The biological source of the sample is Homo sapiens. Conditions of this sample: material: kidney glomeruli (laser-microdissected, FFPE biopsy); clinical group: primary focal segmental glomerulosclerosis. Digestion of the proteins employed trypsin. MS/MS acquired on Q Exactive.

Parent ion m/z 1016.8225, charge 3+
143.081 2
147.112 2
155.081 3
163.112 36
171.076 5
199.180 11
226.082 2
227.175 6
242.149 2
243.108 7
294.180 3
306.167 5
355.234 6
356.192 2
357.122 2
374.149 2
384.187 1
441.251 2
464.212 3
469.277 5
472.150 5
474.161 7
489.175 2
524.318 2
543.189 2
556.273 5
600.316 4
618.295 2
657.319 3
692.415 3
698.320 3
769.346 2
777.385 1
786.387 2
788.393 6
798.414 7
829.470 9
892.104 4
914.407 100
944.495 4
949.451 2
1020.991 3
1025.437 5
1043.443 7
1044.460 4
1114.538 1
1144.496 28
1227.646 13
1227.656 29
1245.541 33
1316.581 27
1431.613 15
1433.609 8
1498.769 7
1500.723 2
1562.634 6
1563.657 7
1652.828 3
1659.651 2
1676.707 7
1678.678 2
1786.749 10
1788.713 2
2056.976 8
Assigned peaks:
y6+: 692.415
y15++: 798.414
y7+: 829.470
y8+: 944.495
y20++: 1020.991
y11+: 1227.646
y14+: 1498.769
y16+: 1652.828
Best match: GFP(ox)GPPGPDGLP(ox)GSMGPP(ox)GTPSVDHGFLVTR (15%) / GFPGPP(ox)GPDGLP(ox)GSMGPP(ox)GTPSVDHGFLVTR (15%)